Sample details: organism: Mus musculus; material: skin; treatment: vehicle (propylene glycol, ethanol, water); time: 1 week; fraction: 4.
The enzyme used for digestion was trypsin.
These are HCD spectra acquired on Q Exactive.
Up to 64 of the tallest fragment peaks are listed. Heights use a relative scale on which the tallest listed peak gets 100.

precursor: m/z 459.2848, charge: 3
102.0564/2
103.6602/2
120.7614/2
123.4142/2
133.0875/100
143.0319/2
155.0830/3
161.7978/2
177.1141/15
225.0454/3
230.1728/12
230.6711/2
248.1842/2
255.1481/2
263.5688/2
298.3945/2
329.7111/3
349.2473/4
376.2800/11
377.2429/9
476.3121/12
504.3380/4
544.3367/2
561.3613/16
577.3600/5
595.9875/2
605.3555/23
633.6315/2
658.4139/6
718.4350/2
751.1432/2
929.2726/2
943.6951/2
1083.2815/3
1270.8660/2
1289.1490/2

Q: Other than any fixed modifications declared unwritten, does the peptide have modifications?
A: Yes, this peptide has a TMT 6/10/11-plex tag on the N-terminus and a TMT 6/10/11-plex tag on K8.

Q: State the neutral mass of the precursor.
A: The m/z less the proton mass (1.00728), all multiplied by 3, is 1374.833 Da.

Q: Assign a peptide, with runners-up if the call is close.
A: [TMT6plex]-FVEIPGQK[TMT6plex]
ID confidence: 90%

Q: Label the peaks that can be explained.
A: y1 = 376.28 | y2 = 504.34 | y3 = 561.36 | y4 = 658.41 | y4²⁺ = 329.71 | b1 = 377.24 | b2 = 476.31 | b3 = 605.36 | b4 = 718.44 | y3-NH3 = 544.34 | a1 = 349.25 | a3 = 577.36 | immonium E = 102.06 | tag ion = 230.17

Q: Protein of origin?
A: Lupus La protein homolog (Ssb, P32067, Mus musculus), residues 167 to 174.

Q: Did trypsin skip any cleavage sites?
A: Missed sites: 0.